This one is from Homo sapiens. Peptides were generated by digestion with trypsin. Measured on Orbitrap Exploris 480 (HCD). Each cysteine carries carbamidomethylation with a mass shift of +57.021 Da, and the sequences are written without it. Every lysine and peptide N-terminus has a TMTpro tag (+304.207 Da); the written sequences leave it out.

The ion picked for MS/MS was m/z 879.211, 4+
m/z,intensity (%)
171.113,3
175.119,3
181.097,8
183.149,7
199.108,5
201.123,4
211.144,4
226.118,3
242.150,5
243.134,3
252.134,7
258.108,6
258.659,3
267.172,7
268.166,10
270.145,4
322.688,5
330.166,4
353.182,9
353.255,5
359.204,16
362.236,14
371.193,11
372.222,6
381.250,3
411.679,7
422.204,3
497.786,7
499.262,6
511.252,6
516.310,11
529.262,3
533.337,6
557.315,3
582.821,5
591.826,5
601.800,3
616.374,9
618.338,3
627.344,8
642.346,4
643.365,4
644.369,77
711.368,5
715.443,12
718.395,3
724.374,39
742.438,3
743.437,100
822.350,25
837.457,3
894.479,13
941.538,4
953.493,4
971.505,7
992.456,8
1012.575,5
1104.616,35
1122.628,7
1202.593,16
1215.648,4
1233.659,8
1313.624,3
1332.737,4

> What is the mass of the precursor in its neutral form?
3512.815 Da, the result of (m/z minus 1.00728) times 4.

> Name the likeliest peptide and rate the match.
GPGQVPTATSALSLELQEVEPLGLPQAS(+79.97)PSR (99%)

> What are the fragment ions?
{"175.119": "y1", "359.204": "y3", "822.350": "y7", "411.679": "y7^2", "992.456": "y9", "1202.593": "y11", "601.800": "y11^2", "362.236": "b1", "516.310": "b3", "644.369": "b4", "743.437": "b5", "941.538": "b7", "1012.575": "b8", "499.262": "y5-98", "724.374": "y7-98", "837.457": "y8-98", "894.479": "y9-98", "1104.616": "y11-98", "1233.659": "y12-98", "1313.624": "y12-18", "1332.737": "y13-98", "627.344": "b4-17", "616.374": "a4", "715.443": "a5", "171.113": "LG internal", "181.097": "PT-18 internal", "183.149": "PL-28 internal", "199.108": "PT internal", "201.123": "LS internal", "211.144": "PL internal", "226.118": "PQ internal", "242.150": "LQ internal", "243.134": "LE internal", "252.134": "PTA-18 internal", "258.108": "QE internal", "268.166": "PLG internal", "270.145": "PTA internal", "330.166": "SLE internal", "353.182": "ELQ-18 internal", "371.193": "ELQ internal", "381.250": "PLGL internal", "529.262": "PTATSA internal"}

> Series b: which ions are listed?
b1, b3, b4, b5, b7 and b8.

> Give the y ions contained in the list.
y1, y3, y7, y9 and y11.

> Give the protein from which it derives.
Enhancer of mRNA-decapping protein 4 (EDC4, Q6P2E9), residues 696 to 726.

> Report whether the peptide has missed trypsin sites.
No site was missed.